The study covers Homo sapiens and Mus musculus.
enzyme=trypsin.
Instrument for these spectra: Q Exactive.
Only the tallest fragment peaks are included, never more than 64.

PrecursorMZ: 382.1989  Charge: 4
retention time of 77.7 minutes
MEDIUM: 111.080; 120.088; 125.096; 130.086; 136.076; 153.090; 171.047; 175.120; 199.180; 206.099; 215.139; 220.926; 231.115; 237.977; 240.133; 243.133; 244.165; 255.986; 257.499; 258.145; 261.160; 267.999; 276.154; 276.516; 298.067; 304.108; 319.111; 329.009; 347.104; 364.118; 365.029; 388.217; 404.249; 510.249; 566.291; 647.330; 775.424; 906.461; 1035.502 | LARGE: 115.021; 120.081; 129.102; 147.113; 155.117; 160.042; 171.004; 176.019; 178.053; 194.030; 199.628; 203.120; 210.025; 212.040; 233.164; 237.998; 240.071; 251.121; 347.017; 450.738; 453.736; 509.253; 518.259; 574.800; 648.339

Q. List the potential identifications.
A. {"VMFLEMKNEKEK": "99%"}

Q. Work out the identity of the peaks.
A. {"120.081": "imm. F", "129.102": "y1-H2O", "130.086": "y1-NH3", "147.113": "y1", "203.120": "a2", "231.115": "b2", "258.145": "y2-H2O", "276.154": "y2", "388.217": "y6²⁺", "404.249": "y3", "453.736": "y7²⁺", "509.253": "y8-H2O²⁺", "518.259": "y8²⁺", "566.291": "y9-NH3²⁺", "574.800": "y9²⁺", "647.330": "y5", "648.339": "y10²⁺", "775.424": "y6", "906.461": "y7", "1035.502": "y8"}

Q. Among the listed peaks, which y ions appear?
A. y1, y2, y3, y5, y6, y7, y8, y9 and y10.

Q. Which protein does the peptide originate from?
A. Sperm-associated antigen 5 (SPAG5, Q96R06, Homo sapiens), residues 1124 to 1135.

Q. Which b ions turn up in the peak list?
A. b2.

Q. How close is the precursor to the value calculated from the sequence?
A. The error is -1.0 ppm, given a calculated m/z of 382.1993.